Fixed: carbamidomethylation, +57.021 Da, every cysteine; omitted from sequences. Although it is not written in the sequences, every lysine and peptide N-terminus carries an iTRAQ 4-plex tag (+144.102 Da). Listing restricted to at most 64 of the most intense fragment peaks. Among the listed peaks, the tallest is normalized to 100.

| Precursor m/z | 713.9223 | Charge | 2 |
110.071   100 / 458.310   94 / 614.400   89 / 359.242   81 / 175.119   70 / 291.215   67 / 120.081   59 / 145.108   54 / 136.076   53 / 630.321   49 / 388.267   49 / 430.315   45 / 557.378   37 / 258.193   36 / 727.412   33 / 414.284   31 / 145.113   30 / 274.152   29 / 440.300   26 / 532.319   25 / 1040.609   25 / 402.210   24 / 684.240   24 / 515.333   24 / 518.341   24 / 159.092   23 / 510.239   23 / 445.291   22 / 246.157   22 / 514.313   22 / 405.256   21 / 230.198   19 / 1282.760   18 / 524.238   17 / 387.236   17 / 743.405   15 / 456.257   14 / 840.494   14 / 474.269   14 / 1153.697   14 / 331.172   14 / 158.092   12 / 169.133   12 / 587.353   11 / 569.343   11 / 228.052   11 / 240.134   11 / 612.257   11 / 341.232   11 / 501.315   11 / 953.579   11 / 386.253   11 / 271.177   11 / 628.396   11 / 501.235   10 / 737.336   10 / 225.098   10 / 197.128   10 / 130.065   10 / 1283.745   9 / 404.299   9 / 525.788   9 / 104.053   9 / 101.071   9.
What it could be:
- EISLLPDNLLR | high, 99%
Modified residues: only the fixed ones | Chemical formula: C61[13C]3H111N16[15N]O19 | Cleavages seen: 7 of 10 | Organism: Mus musculus
Identified fragments:
110.071   100 "?" / 458.310   94 "?" / 614.400   89 "?" / 359.242   81 "a2" / 175.119   70 "y1" / 291.215   67 "?" / 120.081   59 "?" / 145.108   54 "tag ion" / 136.076   53 "?" / 630.321   49 "?" / 388.267   49 "?" / 430.315   45 "?" / 557.378   37 "?" / 258.193   36 "?" / 727.412   33 "y6" / 414.284   31 "?" / 145.113   30 "?" / 274.152   29 "b1" / 440.300   26 "?" / 532.319   25 "?" / 1040.609   25 "y9" / 402.210   24 "?" / 684.240   24 "?" / 515.333   24 "y4" / 518.341   24 "?" / 159.092   23 "?" / 510.239   23 "?" / 445.291   22 "?" / 246.157   22 "a1" / 514.313   22 "?" / 405.256   21 "?" / 230.198   19 "?" / 1282.760   18 "?" / 524.238   17 "?" / 387.236   17 "b2" / 743.405   15 "?" / 456.257   14 "b3-H2O" / 840.494   14 "y7" / 474.269   14 "b3" / 1153.697   14 "y10" / 331.172   14 "?" / 158.092   12 "y1-NH3" / 169.133   12 "?" / 587.353   11 "b4" / 569.343   11 "b4-H2O" / 228.052   11 "?" / 240.134   11 "?" / 612.257   11 "?" / 341.232   11 "?" / 501.315   11 "?" / 953.579   11 "y8" / 386.253   11 "?" / 271.177   11 "y2-NH3" / 628.396   11 "?" / 501.235   10 "?" / 737.336   10 "?" / 225.098   10 "?" / 197.128   10 "?" / 130.065   10 "?" / 1283.745   9 "?" / 404.299   9 "?" / 525.788   9 "?" / 104.053   9 "?" / 101.071   9 "?".

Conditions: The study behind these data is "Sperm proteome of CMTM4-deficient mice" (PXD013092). Sample source (organism): Mus musculus. The sample: material: sperm; itraq mix: Cmtm4 knockout and wild type. Proteins were digested with trypsin. Instrument: Q Exactive.